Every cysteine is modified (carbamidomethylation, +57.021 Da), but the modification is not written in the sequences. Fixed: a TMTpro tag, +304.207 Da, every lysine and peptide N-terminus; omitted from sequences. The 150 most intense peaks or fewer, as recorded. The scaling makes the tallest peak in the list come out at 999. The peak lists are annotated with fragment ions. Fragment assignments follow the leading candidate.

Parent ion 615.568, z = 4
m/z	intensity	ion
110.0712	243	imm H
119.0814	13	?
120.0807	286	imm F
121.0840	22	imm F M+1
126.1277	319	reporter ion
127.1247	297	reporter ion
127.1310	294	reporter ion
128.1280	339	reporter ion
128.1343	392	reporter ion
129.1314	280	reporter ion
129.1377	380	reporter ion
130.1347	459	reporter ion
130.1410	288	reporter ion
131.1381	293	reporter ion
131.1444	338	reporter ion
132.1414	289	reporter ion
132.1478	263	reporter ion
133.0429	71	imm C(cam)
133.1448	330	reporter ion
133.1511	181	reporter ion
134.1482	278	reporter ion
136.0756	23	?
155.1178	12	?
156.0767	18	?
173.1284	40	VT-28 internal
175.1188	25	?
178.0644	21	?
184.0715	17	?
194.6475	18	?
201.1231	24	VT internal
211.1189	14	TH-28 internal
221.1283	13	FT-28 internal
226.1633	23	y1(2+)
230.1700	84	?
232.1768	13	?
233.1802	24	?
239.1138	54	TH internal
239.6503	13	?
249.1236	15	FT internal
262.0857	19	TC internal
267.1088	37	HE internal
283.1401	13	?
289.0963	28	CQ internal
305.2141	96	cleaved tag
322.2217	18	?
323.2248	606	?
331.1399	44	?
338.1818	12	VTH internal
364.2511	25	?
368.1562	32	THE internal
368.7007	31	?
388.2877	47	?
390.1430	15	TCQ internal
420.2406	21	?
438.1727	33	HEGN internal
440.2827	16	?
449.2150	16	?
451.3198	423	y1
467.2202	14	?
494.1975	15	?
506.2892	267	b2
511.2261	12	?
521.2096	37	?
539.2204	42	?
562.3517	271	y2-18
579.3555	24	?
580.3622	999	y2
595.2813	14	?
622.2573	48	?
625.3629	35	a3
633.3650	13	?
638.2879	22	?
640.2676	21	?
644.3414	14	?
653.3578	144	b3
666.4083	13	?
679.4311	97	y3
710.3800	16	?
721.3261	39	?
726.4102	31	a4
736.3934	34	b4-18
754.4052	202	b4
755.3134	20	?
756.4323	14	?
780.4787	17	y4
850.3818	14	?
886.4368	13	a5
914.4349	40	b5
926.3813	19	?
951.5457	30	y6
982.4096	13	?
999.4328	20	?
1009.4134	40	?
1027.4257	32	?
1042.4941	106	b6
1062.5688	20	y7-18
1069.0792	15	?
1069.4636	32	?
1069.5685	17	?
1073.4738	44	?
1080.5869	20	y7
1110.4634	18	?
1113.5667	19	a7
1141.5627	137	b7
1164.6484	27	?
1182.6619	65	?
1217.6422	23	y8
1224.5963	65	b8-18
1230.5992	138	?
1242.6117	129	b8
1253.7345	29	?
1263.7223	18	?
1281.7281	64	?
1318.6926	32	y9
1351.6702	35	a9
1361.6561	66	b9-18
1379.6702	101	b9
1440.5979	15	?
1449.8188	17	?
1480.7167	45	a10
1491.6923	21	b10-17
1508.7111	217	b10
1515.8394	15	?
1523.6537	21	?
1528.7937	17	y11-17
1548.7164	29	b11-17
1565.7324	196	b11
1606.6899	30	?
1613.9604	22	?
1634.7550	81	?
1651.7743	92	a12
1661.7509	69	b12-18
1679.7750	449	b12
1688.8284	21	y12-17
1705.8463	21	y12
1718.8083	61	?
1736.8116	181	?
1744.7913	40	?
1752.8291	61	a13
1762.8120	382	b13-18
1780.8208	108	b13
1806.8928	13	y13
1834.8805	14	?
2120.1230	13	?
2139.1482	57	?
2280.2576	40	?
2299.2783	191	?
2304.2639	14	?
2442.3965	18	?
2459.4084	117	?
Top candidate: NSFTCQVTHEGNTVEK [99%]
Modifications: only the fixed ones | Formula: C92[13C]14H169N25[15N]4O35S | Share of listed intensity explained: 79% | Backbone bonds with an ion: 14 of 15 | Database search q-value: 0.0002 | Neutral mass: 2458.243 Da | Order not fixed by the main ion series: N1-S2
Another precursor seems to contribute: KDDQSVPANETSQK (4+, m/z 615.59): y3 666.41 | b5 1182.66 | b6 1281.73 | b8 1449.82

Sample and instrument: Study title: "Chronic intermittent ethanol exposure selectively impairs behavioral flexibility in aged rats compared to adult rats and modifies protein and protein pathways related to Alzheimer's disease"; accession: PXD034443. The sample material stems from Rattus norvegicus. The proteins were cleaved with trypsin. The data come from Q Exactive HF.